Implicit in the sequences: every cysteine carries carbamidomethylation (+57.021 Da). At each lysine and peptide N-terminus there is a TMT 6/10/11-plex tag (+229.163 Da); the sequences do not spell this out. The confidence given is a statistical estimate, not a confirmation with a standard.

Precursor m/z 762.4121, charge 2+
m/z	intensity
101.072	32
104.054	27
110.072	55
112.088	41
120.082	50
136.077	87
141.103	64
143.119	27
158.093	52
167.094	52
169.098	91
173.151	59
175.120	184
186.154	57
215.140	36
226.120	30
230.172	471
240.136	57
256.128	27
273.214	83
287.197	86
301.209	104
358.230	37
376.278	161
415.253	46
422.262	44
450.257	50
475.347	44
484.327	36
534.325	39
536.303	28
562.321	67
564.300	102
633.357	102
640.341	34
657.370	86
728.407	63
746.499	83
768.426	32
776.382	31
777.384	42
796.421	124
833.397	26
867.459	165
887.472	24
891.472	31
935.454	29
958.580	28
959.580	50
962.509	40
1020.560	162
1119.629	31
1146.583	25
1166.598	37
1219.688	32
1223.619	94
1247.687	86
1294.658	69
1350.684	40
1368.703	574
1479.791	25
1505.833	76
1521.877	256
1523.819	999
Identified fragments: parent = 1523.819, tag ion = 230.172, y(1) = 175.120, b(7) = 867.459, b(6) = 796.421, b(1) = 301.209, b(5) = 633.357, y(13) = 1223.619, Imm-Y = 136.077, y(7) = 657.370, a(1) = 273.214, b(4) = 562.321, y(8) = 728.407, internal APA = 240.136, y(1)-17 = 158.093, Imm-F = 120.082, b(3) = 415.253, Imm-R-17 = 112.088, y(10) = 962.509, a(4) = 534.325, y(12) = 1166.598, b(2) = 358.230, y(7)-17 = 640.341, a(6) = 768.426, y(9) = 891.472, internal PAG = 226.120
First choice: AGGFAYAPAGTGVR
Confidence: 99%
Not ruled out: none found
Modifications: only the fixed ones; Theoretical neutral mass: 1522.8095 Da; Mass error: +0.1 ppm; Taxon: Cupriavidus necator

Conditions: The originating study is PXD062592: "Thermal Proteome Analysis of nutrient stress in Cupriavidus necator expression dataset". Source species: Cupriavidus necator H16. Conditions of this sample: strain: H16; material: cells. Cleaved with trypsin. The instrument in this experiment was Q Exactive. These are deconvoluted peaks, so an ion of higher charge, the precursor included, can appear at its 1+ m/z.